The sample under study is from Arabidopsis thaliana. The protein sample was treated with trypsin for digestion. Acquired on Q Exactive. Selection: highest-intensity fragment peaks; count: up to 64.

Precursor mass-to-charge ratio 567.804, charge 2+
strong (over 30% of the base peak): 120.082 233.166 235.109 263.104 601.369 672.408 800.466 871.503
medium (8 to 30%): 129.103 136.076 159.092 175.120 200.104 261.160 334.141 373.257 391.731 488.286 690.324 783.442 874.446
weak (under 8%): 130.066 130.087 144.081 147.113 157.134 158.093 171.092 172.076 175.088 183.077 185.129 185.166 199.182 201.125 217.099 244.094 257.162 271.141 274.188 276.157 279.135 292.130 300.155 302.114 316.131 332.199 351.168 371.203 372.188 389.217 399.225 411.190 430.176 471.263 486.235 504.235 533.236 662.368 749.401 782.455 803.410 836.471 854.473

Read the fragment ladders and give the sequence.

Given a precursor m/z of 567.804 and a charge of 2+, the neutral mass equals 1133.593 Da.

y-ion series, C-terminus onward, starting at 19.018 (water plus a proton):
y1 147.113: +128.095 = K
y3 389.217: +242.104 = a gap that could be N + Q
y4 504.235: +115.018 = D
y5 690.324: +186.089 = W
y6 803.410: +113.086 = L/I
Final y -> MH+: 331.19 = a gap that this step does not resolve

b ions: N-terminus first, starting mass one proton (1.007):
b2 261.160: +260.153 = a gap that could be F + L/I
b3 332.199: +71.039 = A
b? 874.446: +542.247 = a gap that this step does not resolve
Mass difference, last b ion to MH+ minus H2O: 242.14 = a gap that could be E + L/I, or K + N

The complement of y 389.217 lies 128.06 from b 874.446: Q
The complement of y 147.113 lies 114.05 from b 874.446: N

Partial sequence: (260.153 Da)ALWDQNK. L stands for leucine or isoleucine, which have the same mass.

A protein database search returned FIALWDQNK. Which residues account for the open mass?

Gap 260.153 -> FI (260.152)
Its calculated mass is 1133.587 Da, and the precursor gives 1133.593.

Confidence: firm
Interpreted peaks: 147.113 (y1), 389.217 (y3), 504.235 (y4), 690.324 (y5), 803.410 (y6), 261.160 (b2), 332.199 (b3), 874.446 (b7), 129.103 (y1-18), 130.087 (y1-17), 371.203 (y3-18), 372.188 (y3-17), 486.235 (y4-18), 233.166 (a2), 430.176 (int. WDQ), 120.082 (immonium F), 159.092 (immonium W)
Looks chimeric with: DFAQAIDVVR, charge 2, m/z 567.30; its peaks: 175.120 (y1), 263.104 (b2), 274.188 (y2), 334.141 (b3), 373.257 (y3), 488.286 (y4), 533.236 (b5), 601.369 (y5), 672.408 (y6), 800.466 (y7), 871.503 (y8)